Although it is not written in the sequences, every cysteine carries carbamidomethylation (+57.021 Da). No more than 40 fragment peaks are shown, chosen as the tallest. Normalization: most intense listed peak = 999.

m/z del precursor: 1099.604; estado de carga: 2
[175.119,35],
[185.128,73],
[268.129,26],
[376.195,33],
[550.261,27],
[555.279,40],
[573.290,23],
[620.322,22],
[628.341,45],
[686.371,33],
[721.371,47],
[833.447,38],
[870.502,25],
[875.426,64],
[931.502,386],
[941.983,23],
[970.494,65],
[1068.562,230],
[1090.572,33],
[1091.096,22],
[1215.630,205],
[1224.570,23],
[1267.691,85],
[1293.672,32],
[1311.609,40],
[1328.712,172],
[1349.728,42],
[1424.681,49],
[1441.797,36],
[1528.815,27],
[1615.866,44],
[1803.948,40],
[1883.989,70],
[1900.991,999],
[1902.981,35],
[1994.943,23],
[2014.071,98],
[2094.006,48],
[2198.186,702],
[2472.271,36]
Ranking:
#1 IAIPSTSSILFHPLTMISNR [99%]
PTMs: none | Chemical formula: C99H164N26O28S | Share of listed intensity explained: 66% | Bond coverage: 14 of 19 | Source protein: Peptidase M16 C-terminal domain-containing protein (NEMVEDRAFT_v1g246739, A7SQB7) | Order taken from the database: I1-A2, S5-T6, P13-L14, M16-I17, S18-N19
Annotated peaks: 175.119 is y1 | 185.128 is b2 | 376.195 is y3 | 573.290 is internal PSTSSI | 620.322 is y5 | 721.371 is y6 | 870.502 is b9 | 931.502 is y8 | 941.983 is y17-H2O++ | 1068.562 is y9 | 1091.096 is precursor-NH3++ | 1215.630 is y10 | 1267.691 is b12 | 1328.712 is y11 | 1441.797 is y12 | 1528.815 is y13 | 1615.866 is y14 | 1803.948 is y16 | 1883.989 is y17-NH3 | 1900.991 is y17 | 2014.071 is y18

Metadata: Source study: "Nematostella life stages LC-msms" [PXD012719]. The sample material stems from Nematostella vectensis. Digestion was done with trypsin. The mass spectrometer was Q Exactive. The software merged each recognised isotope cluster into one peak at charge 1.